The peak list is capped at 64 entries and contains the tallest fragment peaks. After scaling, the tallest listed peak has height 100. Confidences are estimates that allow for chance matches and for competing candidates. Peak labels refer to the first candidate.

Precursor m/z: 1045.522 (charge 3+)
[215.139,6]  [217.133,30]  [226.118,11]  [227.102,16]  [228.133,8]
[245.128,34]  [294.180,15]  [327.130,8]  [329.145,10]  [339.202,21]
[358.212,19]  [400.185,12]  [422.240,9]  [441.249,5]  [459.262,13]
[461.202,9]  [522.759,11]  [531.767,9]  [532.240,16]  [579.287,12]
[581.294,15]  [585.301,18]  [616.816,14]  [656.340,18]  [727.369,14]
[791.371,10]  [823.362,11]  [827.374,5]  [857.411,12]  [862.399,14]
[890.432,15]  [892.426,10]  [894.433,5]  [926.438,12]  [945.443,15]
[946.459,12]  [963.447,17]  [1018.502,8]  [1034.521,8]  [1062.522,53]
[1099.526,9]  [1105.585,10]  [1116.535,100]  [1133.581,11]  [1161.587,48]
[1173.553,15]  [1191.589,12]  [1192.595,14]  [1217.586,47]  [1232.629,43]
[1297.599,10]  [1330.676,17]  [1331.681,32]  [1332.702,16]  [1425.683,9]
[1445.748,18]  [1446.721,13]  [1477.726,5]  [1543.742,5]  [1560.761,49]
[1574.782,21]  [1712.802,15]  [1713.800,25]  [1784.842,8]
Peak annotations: y2 (294.18), y3 (422.24), y4 (585.30), y5 (656.34), y6 (727.37), y7 (890.43), y9 (1116.54), y10 (1217.59), y11 (1330.68), y12 (1477.73), y13 (1574.78), b5 (579.29), b7 (791.37), b8 (862.40), b9 (963.45), b10 (1062.52), b10++ (531.77), b11 (1161.59), b11++ (581.29), b12 (1232.63), b12++ (616.82), b13 (1331.68), b14 (1445.75), b15 (1560.76), y9-NH3 (1099.53), b9-H2O (945.44), b10-H2O++ (522.76), b15-NH3 (1543.74), b17-NH3++ (894.43), a10 (1034.52), int(LT) (215.14), int(PF-CO) (217.13), int(PE) (227.10), int(PF) (245.13), int(NDP) (327.13), int(VND) (329.15), int(PFL) (358.21), int(AVND) (400.19), int(PFLT) (459.26), int(PEYA) (461.20), int(PEYAA) (532.24)
Top hit: AALEH[+57.0215]PDATVVAVNDPFLTPEYAAYQFK (45%); AALE[+57.0215]HPDATVVAVNDPFLTPEYAAYQFK (20%); something unlisted (35%)
Positional isomers that this scan does not fully resolve.
Precursor neutral mass: 3133.544 Da

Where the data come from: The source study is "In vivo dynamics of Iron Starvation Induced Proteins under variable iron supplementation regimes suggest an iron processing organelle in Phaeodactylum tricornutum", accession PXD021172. Derived from Phaeodactylum tricornutum. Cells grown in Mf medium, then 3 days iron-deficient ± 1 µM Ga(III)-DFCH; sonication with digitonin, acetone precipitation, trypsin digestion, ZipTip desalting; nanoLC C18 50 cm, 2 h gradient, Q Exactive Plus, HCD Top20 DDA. The protease here was trypsin. Data were collected on Q Exactive Plus.